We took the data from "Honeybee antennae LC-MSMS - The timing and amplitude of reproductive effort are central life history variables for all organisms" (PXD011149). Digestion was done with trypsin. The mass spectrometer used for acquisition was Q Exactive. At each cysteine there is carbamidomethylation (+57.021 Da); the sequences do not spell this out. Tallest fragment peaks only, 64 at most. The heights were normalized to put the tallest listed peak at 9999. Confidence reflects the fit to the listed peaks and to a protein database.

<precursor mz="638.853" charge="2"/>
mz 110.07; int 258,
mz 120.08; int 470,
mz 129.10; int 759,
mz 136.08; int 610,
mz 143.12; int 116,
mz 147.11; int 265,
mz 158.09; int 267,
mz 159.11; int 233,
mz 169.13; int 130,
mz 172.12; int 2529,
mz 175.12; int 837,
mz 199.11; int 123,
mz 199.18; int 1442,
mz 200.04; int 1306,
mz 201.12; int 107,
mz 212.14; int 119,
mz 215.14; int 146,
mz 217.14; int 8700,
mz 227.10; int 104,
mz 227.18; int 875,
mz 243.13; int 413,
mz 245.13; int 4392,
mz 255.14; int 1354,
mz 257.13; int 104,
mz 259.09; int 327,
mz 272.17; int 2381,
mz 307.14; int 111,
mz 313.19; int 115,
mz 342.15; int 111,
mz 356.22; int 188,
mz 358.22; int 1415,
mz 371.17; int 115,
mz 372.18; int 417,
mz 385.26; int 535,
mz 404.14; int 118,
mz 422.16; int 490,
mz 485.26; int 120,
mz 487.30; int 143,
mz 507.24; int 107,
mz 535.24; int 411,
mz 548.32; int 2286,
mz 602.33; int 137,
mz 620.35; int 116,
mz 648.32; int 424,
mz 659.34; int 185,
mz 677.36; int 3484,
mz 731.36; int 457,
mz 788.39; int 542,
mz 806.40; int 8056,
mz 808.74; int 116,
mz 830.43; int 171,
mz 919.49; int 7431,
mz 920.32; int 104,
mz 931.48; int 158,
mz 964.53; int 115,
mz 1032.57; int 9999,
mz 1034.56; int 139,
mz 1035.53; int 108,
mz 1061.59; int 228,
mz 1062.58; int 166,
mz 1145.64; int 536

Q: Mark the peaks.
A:
175.12  y_1 +R
272.17  y_2 +P
385.26  y_3 +I
548.32  y_4 +Y
677.36  y_5 +E
806.40  y_6 +E
919.49  y_7 +L
1032.57  y_8 +L
245.13  b_2 +MI
358.22  b_3 +L
158.09  y_1-NH3
255.14  y_2-NH3
788.39  y_6-H2O
217.14  a_2
199.18  IL-CO internal
215.14  LE-CO internal
227.18  IL internal
243.13  LE internal
259.09  EE internal
356.22  LLE internal
372.18  LEE internal
404.14  EEY-H2O internal
422.16  EEY internal
485.26  LLEE internal
535.24  LEEY internal
136.08  imm. Y

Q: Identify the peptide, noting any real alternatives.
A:
- MILLEEYIPR: 99%

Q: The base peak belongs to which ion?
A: The peak at m/z 1032.57 comes from y_8, that is, the last 8 residues (LLEEYIPR), charge 1+.